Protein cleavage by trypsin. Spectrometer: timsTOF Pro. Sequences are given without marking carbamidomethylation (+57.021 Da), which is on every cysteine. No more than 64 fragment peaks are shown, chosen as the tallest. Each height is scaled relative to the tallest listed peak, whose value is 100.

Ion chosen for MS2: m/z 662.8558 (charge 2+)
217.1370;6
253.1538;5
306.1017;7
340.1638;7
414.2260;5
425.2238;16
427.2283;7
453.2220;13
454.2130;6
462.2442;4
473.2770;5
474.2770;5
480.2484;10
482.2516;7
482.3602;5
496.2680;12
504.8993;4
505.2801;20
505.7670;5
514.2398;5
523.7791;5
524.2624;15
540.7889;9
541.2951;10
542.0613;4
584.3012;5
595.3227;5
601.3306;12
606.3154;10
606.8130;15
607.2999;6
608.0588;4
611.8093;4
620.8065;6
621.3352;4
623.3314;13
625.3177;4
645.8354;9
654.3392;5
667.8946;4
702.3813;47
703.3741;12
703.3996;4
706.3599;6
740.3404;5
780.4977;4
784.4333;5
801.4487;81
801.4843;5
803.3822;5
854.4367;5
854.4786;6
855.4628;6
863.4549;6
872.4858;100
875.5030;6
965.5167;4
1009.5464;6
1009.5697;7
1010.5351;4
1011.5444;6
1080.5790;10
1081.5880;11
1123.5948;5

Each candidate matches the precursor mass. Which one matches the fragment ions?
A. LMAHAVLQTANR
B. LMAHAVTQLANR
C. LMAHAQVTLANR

B = LMAHAVTQLANR. A count of matched b and y ions gives 12 for A, 14 for B and 11 for C.

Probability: 99%
Ion assignments: 872.49 y8 | 801.45 y7 | 702.38 y6 | 505.28 y9^2 | 524.26 b5 | 606.81 y11^2+i | 453.22 b4 | 623.33 b6 | 601.33 y5 | 496.27 y9-H2O^2 | 1081.59 y10+i | 541.30 y10^2+i | 606.32 y11^2 | 1080.58 y10 | 540.79 y10^2 | 427.23 internal QLAN | 217.14 a2 | 1009.55 y9 | 855.46 y8-NH3 | 854.48 y8-H2O | 706.36 b7-H2O | 784.43 y7-NH3 | 654.34 precursor-NH3^2 | 473.28 y4 | 584.30 y5-NH3 | 965.52 b9